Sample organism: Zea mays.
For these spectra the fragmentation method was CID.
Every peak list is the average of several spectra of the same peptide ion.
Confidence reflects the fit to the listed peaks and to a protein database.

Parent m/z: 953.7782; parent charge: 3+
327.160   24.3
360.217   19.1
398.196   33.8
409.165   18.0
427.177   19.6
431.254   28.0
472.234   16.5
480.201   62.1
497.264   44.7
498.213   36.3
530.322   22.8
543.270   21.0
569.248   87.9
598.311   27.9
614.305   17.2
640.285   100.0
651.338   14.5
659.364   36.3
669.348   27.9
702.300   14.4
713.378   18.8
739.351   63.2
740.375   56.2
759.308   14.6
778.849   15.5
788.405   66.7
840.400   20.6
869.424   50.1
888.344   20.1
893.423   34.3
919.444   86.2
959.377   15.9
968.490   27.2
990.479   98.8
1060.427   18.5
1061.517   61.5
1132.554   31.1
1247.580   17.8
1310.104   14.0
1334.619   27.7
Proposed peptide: [Acetyl]-AEPSAAAVTAAEVGEESDAAAMEEVAAAAK
Conf.: 99%
Alternative assignments: none in contention
Modified residues: acetylation on the N-terminus | Elemental formula: C118H191N31O49S | Theoretical neutral mass: 2858.3128 Da | Bond coverage: 17 of 29 | Stretches of unproven order: A1-S4, A10-E16, A27-K30
Annotated peaks:
640.285	b7
990.479	y10
569.248	b6
919.444	y9
788.405	y8
739.351	b8
480.201	b5-H2O
1061.517	y11
497.264	internal-PSAAAV
498.213	b5
659.364	y7
893.423	b10-H2O
398.196	internal-PSAAA
1132.554	y12
431.254	y5
1334.619	y14
327.160	internal-PSAA
530.322	y6
840.400	b9
427.177	b4
360.217	y4
409.165	b4-H2O
1247.580	y13